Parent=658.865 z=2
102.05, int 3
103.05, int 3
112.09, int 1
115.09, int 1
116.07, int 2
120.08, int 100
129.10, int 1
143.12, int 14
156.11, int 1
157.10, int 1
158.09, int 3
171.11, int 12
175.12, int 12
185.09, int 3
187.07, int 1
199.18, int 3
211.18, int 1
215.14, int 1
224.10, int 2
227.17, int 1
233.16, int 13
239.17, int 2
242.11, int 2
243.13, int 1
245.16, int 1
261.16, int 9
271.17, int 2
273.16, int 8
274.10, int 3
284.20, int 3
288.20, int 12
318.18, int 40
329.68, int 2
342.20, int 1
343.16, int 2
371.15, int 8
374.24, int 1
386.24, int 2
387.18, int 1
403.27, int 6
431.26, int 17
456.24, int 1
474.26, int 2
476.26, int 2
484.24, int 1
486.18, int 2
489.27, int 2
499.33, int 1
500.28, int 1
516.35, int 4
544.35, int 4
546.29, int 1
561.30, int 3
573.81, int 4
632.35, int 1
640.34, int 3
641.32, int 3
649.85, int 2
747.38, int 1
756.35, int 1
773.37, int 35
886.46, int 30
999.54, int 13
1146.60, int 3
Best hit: GLFLIDPSGEIR
Assignment confidence: secure
Elemental formula: C60H97N15O18
Intensity explained: 91%
Bond coverage: 9 of 11
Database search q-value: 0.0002
Residues whose order the peaks leave open: G1-L2, G9-E10
Marked peaks:
102.05  immonium E
112.09  immonium R-NH3
120.08  immonium F
143.12  a(2)
157.10  internal PS-CO
158.09  y(1)-NH3
171.11  b(2)
175.12  y(1)
185.09  internal PS
187.07  internal GE
199.18  internal LI-CO
215.14  internal EI-CO
224.10  internal PSG-H2O
227.17  internal LI
233.16  internal LF-CO
242.11  internal PSG
243.13  internal EI
261.16  internal LF
271.17  y(2)-NH3
274.10  internal SGE
288.20  y(2)
318.18  b(3)
329.68  y(6)^2
342.20  internal LID
371.15  internal PSGE
374.24  internal LFL
387.18  internal SGEI
403.27  a(4)
431.26  b(4)
474.26  y(4)
484.24  internal PSGEI
489.27  internal FLID
500.28  y(9)^2
516.35  a(5)
544.35  b(5)
561.30  y(5)
573.81  y(10)^2
640.34  y(6)-H2O
641.32  y(6)-NH3
649.85  parent-H2O^2
756.35  y(7)-NH3
773.37  y(7)
886.46  y(8)
999.54  y(9)
1146.60  y(10)

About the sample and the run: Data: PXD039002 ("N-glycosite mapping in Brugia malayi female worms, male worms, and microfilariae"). organism=Brugia malayi. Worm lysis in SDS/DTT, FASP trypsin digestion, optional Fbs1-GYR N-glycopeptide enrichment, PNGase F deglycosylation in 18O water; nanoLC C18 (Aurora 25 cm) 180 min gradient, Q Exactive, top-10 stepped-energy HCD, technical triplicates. Digestion protease: trypsin. Tandem mass spectra were obtained on Q Exactive.